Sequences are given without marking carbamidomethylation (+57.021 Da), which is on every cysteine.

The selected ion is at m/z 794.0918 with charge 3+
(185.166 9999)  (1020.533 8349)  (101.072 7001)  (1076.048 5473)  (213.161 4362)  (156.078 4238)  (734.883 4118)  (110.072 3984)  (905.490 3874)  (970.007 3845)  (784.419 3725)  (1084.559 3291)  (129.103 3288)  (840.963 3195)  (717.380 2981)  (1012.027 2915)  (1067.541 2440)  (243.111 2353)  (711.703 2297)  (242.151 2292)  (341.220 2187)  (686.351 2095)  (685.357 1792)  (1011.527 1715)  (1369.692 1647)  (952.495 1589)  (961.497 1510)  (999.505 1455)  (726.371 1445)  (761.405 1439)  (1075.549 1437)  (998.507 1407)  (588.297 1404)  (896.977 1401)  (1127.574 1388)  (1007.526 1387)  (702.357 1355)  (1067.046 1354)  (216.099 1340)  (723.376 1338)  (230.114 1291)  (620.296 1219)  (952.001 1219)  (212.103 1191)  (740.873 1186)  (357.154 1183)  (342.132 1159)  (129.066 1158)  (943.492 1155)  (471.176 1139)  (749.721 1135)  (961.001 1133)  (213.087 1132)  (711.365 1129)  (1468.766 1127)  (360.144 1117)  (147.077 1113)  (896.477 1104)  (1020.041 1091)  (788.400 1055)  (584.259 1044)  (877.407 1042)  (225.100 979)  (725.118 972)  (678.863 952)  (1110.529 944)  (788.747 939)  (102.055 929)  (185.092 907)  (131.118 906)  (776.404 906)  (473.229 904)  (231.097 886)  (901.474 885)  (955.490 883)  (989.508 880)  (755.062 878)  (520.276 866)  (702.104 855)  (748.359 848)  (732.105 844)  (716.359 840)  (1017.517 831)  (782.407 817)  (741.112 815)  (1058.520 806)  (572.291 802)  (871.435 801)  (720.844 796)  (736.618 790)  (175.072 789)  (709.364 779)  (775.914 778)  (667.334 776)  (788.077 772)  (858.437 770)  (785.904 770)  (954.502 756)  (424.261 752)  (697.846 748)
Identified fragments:
mz,ion
101.07,imm. Q
102.06,imm. E
110.07,imm. H
156.08,y1
185.17,a2
212.10,internal QT-18
213.09,internal TE-18
213.16,b2
225.10,y2-18
230.11,internal QT
231.10,internal TE
242.15,internal LQ
243.11,y2
341.22,b3
342.13,internal TEE-18
357.15,y3
360.14,internal TEE
424.26,b4-18
473.23,internal TEEL
685.36,y11^2
723.38,y18^3
726.37,y12-17^2
734.88,y12^2
775.91,y13-17^2
776.40,y13-17^2 M+1
784.42,y13^2
788.08,parent-18^3
788.40,parent-18^3 M+1
788.75,parent-18^3 M+2
840.96,y14^2
871.44,y7
896.48,y15-18^2
896.98,y15-17^2
905.49,y15^2
961.00,y16-18^2
961.50,y16-17^2
970.01,y16^2
999.51,y8
1011.53,y17-18^2
1012.03,y17-17^2
1020.53,y17^2
1075.55,y18-18^2
1076.05,y18-17^2
1084.56,y18^2
1110.53,y9-17
1127.57,y9
1369.69,y11
1468.77,y12
Rank 1: VLQTEELVVNKQQRETKNSH, 0.99
Calculated monoisotopic mass: 2379.2506 Da; Explained intensity: 65%; Backbone bonds with an ion: 14 of 19; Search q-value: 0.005; Protein: Semenogelin-2 (SEMG2, Q02383); Species: Homo sapiens; Cleavage: one end was not made by the enzyme

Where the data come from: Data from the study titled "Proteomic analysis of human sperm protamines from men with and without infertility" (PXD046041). The sample was prepared from Homo sapiens. Conditions of this sample: material: sperm; extract: acid-extracted protamines, gel bands of protamine 1 and 2. Digestion enzyme: chymotrypsin. Data acquired on Orbitrap Fusion Lumos.